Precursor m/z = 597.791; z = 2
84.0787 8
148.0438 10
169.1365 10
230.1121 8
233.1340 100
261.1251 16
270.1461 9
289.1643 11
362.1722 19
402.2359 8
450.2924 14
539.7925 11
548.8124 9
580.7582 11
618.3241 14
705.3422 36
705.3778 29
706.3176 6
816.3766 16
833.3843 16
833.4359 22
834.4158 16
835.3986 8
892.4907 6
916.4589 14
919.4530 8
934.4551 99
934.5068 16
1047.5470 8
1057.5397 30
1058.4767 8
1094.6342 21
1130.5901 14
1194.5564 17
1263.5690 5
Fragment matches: 289.16 y2, 618.32 y5, 705.34 y6, 934.46 y8, 1047.55 y9, 261.13 b2, 362.17 b3, 816.38 y7-NH3, 916.46 y8-H2O, 233.13 a2, 230.11 internal-TQ
Proposed sequence: M(ox)ITQSSELNR, 0.99
PTMs: oxidation on M1
Calculated mass: 1193.5710 Da
Share of listed intensity explained: 52%
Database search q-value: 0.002
Observed mass: 1193.567 Da

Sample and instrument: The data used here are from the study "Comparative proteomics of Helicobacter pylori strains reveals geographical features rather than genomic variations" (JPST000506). Experimental condition: organism: Helicobacter pylori. Enzymatic digestion was performed using trypsin.